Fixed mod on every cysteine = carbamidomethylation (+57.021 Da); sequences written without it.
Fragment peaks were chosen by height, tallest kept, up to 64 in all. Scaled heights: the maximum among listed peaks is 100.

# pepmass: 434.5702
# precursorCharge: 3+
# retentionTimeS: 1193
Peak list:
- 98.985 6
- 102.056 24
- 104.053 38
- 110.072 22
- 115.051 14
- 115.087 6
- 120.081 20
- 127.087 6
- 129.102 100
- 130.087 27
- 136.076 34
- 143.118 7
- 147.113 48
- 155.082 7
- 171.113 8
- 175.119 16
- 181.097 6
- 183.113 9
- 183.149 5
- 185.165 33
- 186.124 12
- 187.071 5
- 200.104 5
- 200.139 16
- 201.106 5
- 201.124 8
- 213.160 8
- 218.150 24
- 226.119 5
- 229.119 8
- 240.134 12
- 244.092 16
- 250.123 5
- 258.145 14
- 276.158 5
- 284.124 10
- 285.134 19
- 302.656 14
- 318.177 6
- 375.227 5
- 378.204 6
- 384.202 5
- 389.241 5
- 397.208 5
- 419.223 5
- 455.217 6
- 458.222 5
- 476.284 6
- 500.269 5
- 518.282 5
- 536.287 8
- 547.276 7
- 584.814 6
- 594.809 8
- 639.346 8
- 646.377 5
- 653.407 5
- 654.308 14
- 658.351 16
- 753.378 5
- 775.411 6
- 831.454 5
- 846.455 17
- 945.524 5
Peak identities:
m/z 147.113: y1
m/z 276.158: y2
m/z 389.241: y3
m/z 518.282: y4
m/z 646.377: y5
m/z 846.455: y7
m/z 945.524: y8
m/z 594.809: y11 2+
m/z 171.113: b2
m/z 129.102: y1-H2O
m/z 130.087: y1-NH3
m/z 258.145: y2-H2O
m/z 500.269: y4-H2O
m/z 384.202: b8-NH3 2+
m/z 143.118: a2
m/z 200.139: a3
m/z 244.092: internal-GGE
m/z 458.222: internal-AEKE
m/z 102.056: imm E
What it could be:
1. LGGEVAEKELEK | 99%
PTMs: none; Elemental formula: C56H96N14O21; Calculated monoisotopic mass: 1300.6874 Da; Neutral mass: 1300.689 Da; Order not shown by the fragments: G3-E4, A6-E7

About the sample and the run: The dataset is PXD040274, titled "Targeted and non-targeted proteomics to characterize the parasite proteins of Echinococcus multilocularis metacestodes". Species of origin: Echinococcus multilocularis. Conditions of this sample: material: metacestode vesicle tissue; method: nanoLC C18, Q Exactive, data-dependent label-free. The digest was prepared with trypsin. Peptide fragmentation: HCD.